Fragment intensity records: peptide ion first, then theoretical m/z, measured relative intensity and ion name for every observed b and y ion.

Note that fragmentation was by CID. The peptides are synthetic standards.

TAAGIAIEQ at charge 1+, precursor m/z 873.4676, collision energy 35
276.119 / 2 = y2; 389.203 / 3 = y3; 414.235 / 6 = b5;
460.240 / 19 = y4; 485.272 / 42 = b6; 573.324 / 5 = y5;
598.356 / 71 = b7; 630.346 / 19 = y6; 701.383 / 41 = y7;
727.398 / 100 = b8

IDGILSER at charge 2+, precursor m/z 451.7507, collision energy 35
175.119 / 20 = y1; 229.118 / 20 = b2; 286.140 / 11 = b3;
304.162 / 4 = y2; 337.695 / 4 = y6²⁺; 391.194 / 33 = y3;
395.209 / 1 = y7²⁺; 399.224 / 29 = b4; 504.278 / 100 = y4;
512.308 / 10 = b5; 599.340 / 2 = b6; 617.362 / 4 = y5;
674.383 / 49 = y6; 728.383 / 2 = b7; 789.410 / 10 = y7

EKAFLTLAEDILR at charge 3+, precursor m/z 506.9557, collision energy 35
175.119 / 10 = y1; 201.147 / 5 = y3²⁺; 258.145 / 2 = b2;
288.203 / 21 = y2; 323.182 / 8 = y5²⁺; 345.695 / 3 = b6²⁺;
358.701 / 34 = y6²⁺; 401.287 / 17 = y3; 402.237 / 23 = b7²⁺;
415.243 / 43 = y7²⁺; 437.755 / 32 = b8²⁺; 465.766 / 19 = y8²⁺;
476.250 / 6 = b4; 516.314 / 55 = y4; 522.308 / 2 = y9²⁺;
559.790 / 16 = b10²⁺; 589.334 / 7 = b5; 595.843 / 2 = y10²⁺;
616.332 / 9 = b11²⁺; 631.361 / 2 = y11²⁺; 645.357 / 100 = y5;
672.874 / 24 = b12²⁺; 690.382 / 17 = b6; 716.394 / 66 = y6;
803.466 / 17 = b7; 829.478 / 8 = y7; 874.503 / 6 = b8

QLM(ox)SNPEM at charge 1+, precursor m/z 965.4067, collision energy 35
376.154 / 59 = y3; 389.185 / 7 = b3; 476.217 / 2 = b4;
490.197 / 11 = y4; 577.229 / 6 = y5; 590.260 / 100 = b5;
687.313 / 8 = b6; 724.264 / 21 = y6; 816.356 / 39 = b7;
837.348 / 5 = y7

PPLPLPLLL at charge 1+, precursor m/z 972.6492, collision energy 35
308.197 / 23 = b3; 405.250 / 19 = b4; 455.323 / 75 = y4;
518.334 / 100 = b5; 568.407 / 4 = y5; 615.386 / 5 = b6;
665.460 / 85 = y6; 728.471 / 40 = b7; 778.544 / 21 = y7;
841.555 / 95 = b8; 875.596 / 16 = y8

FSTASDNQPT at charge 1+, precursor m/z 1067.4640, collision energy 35
459.220 / 2 = y4; 574.247 / 2 = y5; 609.251 / 4 = b6;
661.279 / 6 = y6; 723.294 / 7 = b7; 732.316 / 3 = y7;
833.364 / 59 = y8; 851.353 / 100 = b8; 920.396 / 1 = y9;
948.406 / 6 = b9

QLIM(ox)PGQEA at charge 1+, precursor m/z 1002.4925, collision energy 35
501.230 / 100 = y5; 502.269 / 12 = b4; 648.266 / 36 = y6;
656.344 / 4 = b6; 761.350 / 7 = y7; 784.402 / 10 = b7;
913.445 / 22 = b8

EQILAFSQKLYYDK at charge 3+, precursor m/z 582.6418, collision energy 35
425.203 / 2 = y3; 479.256 / 2 = y7²⁺; 523.287 / 19 = b9²⁺;
588.266 / 4 = y4; 596.306 / 90 = y9²⁺; 631.824 / 100 = y10²⁺;
688.366 / 56 = y11²⁺; 701.350 / 2 = y5; 702.382 / 1 = b6;
744.909 / 41 = y12²⁺

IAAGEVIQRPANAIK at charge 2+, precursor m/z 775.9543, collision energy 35
256.166 / 2 = b3; 260.197 / 4 = y2; 313.187 / 3 = b4;
331.234 / 12 = y3; 442.230 / 11 = b5; 445.277 / 5 = y4;
449.267 / 3 = y8²⁺; 469.775 / 4 = b9²⁺; 505.809 / 5 = y9²⁺;
516.314 / 8 = y5; 541.298 / 41 = b6; 553.819 / 20 = b11²⁺;
555.343 / 18 = y10²⁺; 610.841 / 19 = b12²⁺; 613.367 / 56 = y6;
619.864 / 10 = y11²⁺; 646.359 / 100 = b13²⁺; 648.375 / 41 = y12²⁺;
654.382 / 24 = b7; 683.894 / 92 = y13²⁺; 702.902 / 32 = b14²⁺;
719.412 / 38 = y14²⁺; 769.468 / 20 = y7; 782.441 / 3 = b8;
897.526 / 48 = y8; 938.542 / 77 = b9; 1010.611 / 87 = y9;
1035.595 / 2 = b10; 1106.632 / 10 = b11; 1109.679 / 34 = y10;
1220.675 / 20 = b12; 1238.722 / 8 = y11; 1291.712 / 34 = b13;
1295.743 / 8 = y12; 1366.780 / 6 = y13; 1404.796 / 54 = b14

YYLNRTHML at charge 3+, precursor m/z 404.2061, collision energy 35
263.142 / 3 = y2; 327.134 / 8 = b2; 386.200 / 13 = y6²⁺;
442.742 / 100 = y7²⁺; 474.738 / 8 = b7²⁺; 524.274 / 32 = y8²⁺;
540.258 / 6 = b8²⁺

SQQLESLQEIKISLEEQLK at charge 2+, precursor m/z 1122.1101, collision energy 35
344.156 / 5 = b3; 388.255 / 5 = y3; 457.241 / 9 = b4;
517.298 / 15 = y4; 544.322 / 3 = y9²⁺; 586.283 / 8 = b5;
600.864 / 3 = y10²⁺; 642.843 / 2 = b11²⁺; 646.341 / 16 = y5;
665.385 / 3 = y11²⁺; 673.315 / 9 = b6; 699.385 / 4 = b12²⁺;
729.414 / 3 = y12²⁺; 742.901 / 3 = b13²⁺; 759.425 / 14 = y6;
786.399 / 13 = b7; 799.443 / 3 = b14²⁺; 829.472 / 17 = y14²⁺;
846.457 / 100 = y7; 863.965 / 6 = b15²⁺; 893.993 / 13 = y15²⁺;
914.458 / 9 = b8; 928.486 / 5 = b16²⁺; 950.536 / 17 = y16²⁺;
959.541 / 57 = y8; 992.515 / 10 = b17²⁺; 1014.565 / 20 = y17²⁺;
1043.500 / 24 = b9; 1049.057 / 25 = b18²⁺; 1078.594 / 20 = y18²⁺;
1087.636 / 83 = y9; 1156.584 / 26 = b10; 1200.720 / 46 = y10;
1284.679 / 7 = b11; 1329.762 / 41 = y11; 1397.763 / 64 = b12;
1457.821 / 38 = y12; 1484.796 / 12 = b13; 1570.905 / 17 = y13;
1597.880 / 9 = b14; 1657.937 / 42 = y14; 1726.922 / 12 = b15;
1786.980 / 13 = y15; 1855.965 / 8 = b16; 1900.064 / 5 = y16;
1984.023 / 6 = b17

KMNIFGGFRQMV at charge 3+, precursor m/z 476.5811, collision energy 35
249.127 / 4 = y2; 317.673 / 4 = b5²⁺; 340.681 / 2 = y5²⁺;
346.183 / 3 = b6²⁺; 369.192 / 5 = y6²⁺; 374.186 / 3 = b3;
377.185 / 6 = y3; 397.703 / 10 = y7²⁺; 448.228 / 10 = b8²⁺;
487.270 / 12 = b4; 526.279 / 4 = b9²⁺; 533.286 / 4 = y4;
584.800 / 1 = y10²⁺; 590.308 / 22 = b10²⁺; 634.338 / 7 = b5;
650.320 / 2 = y11²⁺; 655.828 / 100 = b11²⁺; 680.355 / 3 = y5;
691.360 / 3 = b6; 737.376 / 2 = y6; 748.381 / 2 = b7;
794.398 / 8 = y7